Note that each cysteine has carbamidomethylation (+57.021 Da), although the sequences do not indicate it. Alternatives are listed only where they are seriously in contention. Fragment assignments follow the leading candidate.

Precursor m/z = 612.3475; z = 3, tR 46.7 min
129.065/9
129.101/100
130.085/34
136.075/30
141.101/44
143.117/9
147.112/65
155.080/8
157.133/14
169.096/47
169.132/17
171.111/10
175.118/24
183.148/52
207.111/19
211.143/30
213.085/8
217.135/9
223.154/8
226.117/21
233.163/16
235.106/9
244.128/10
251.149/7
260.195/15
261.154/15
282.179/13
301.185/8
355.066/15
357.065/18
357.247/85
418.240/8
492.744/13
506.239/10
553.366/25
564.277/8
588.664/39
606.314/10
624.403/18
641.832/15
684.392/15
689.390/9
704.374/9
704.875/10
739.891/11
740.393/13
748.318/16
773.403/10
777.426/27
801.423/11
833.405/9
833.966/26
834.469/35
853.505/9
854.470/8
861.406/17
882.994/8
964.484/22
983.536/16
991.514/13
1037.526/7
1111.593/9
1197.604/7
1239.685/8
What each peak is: 129.101 (y(1)-H2O); 130.085 (y(1)-NH3); 141.101 (a(2)); 147.112 (y(1)); 169.096 (b(2)); 260.195 (y(2)); 282.179 (b(3)); 357.247 (y(3)); 553.366 (y(5)); 588.664 (y(16)+++); 606.314 (b(11)++); 624.403 (y(6)); 641.832 (b(12)++); 684.392 (y(12)++); 739.891 (b(14)++); 740.393 (b(14)++ iso1); 777.426 (y(14)++); 833.966 (y(15)++); 834.469 (y(15)++ iso1); 853.505 (y(8)); 1111.593 (y(10)); 1239.685 (y(11))
Leading candidate: APLADKKEETQAPVPLK - 0.99
Formula: C82H139N21O26
Calculated monoisotopic mass: 1834.0200 Da
Precursor error: +0.4 ppm
Matched intensity: 53%
Bond coverage: 12 of 16
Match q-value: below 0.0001
Protein: SERPINE1 mRNA binding protein 1a (SERBP1, A0A671W122)
Species: Sparus aurata
Measured neutral mass: 1834.021 Da
Stretches of unproven order: A4-D5, T10-Q11, P13-V14

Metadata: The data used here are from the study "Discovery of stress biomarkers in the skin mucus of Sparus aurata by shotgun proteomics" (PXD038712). Sampled organism(s): Sparus aurata. Recorded for this sample: material: skin mucus; treatment: hypoxia. Cleaved with trypsin. Acquisition was done on Q Exactive.